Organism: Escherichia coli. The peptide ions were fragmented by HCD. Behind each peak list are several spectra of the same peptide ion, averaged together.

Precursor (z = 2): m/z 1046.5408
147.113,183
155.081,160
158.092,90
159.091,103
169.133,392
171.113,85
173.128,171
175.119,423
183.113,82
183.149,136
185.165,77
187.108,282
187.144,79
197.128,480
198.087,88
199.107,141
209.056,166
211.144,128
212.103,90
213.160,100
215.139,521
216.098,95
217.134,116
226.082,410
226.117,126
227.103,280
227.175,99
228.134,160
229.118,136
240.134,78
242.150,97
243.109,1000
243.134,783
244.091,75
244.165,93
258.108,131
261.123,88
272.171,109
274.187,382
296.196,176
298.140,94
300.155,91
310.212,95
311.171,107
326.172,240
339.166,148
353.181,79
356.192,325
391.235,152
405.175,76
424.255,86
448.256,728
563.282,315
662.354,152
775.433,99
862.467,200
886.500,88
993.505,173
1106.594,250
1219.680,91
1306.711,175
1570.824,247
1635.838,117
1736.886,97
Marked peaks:
243.11 b2
448.26 y4
226.08 b2-NH3
356.19 b3
563.28 y5
1106.59 y10
862.47 y8
147.11 y1
1306.71 y12
993.51 y9
662.35 y6
391.24 y3
339.17 b3-NH3
1635.84 y15
775.43 y7
1736.89 y16
1219.68 y11
Top hit: NQLTSNQSILMSLVDGPFK (firm, 99%)
Modifications: none
Formula: C91H150N24O30S
Calculated monoisotopic mass: 2091.0670 Da
Bond coverage: 14 of 18
Order not shown by the fragments: N1-Q2, S5-Q7, P17-F18